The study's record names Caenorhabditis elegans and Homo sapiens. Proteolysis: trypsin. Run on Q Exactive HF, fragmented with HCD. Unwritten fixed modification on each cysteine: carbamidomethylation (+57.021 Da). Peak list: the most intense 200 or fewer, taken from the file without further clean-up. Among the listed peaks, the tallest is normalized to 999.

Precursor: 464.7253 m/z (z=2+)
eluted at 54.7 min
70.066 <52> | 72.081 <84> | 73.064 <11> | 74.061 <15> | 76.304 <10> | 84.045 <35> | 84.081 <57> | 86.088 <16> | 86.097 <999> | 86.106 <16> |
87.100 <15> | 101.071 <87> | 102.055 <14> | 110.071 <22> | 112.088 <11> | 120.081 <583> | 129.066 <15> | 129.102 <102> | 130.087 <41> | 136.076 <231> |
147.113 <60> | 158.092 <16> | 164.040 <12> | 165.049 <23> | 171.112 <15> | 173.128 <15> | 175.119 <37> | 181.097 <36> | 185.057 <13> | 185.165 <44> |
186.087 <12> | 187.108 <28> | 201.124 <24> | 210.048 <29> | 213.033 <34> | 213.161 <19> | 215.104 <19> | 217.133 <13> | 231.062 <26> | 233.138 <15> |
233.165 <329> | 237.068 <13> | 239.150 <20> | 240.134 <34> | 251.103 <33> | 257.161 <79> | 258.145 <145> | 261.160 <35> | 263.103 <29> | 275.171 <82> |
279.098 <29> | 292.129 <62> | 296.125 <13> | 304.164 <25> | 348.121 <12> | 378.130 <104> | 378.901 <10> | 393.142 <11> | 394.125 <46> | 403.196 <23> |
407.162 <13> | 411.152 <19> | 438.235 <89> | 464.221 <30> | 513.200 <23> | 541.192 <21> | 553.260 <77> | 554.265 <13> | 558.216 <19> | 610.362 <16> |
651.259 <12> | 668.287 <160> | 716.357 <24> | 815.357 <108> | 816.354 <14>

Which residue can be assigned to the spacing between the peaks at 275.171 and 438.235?
The difference is 163.064, which corresponds to tyrosine (Y), residue mass 163.063.

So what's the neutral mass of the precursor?
Applying (m/z − 1.00728) × 2 yields 927.436 Da.

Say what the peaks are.
84.045 [immonium Q-NH3] | 84.081 [immonium K-NH3] | 86.097 [immonium L/I] | 87.100 [immonium L/I iso1] | 101.071 [immonium Q] | 120.081 [immonium F] | 129.102 [y1-H2O] | 130.087 [y1-NH3] | 136.076 [immonium Y] | 147.113 [y1] | 231.062 [int(DD)] | 233.165 [a2] | 251.103 [int(DY-CO)] | 257.161 [y2-H2O] | 258.145 [y2-NH3] | 261.160 [b2] | 263.103 [int(FD)] | 275.171 [y2] | 279.098 [int(DY)] | 292.129 [int(YQ)] | 378.130 [int(FDD)] | 394.125 [int(DDY)] | 438.235 [y3] | 541.192 [int(FDDY)] | 553.260 [y4] | 554.265 [y4 iso1] | 651.259 [y5-NH3] | 668.287 [y5] | 815.357 [y6] | 816.354 [y6 iso1]

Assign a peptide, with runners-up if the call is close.
1) LFDDYQK	99%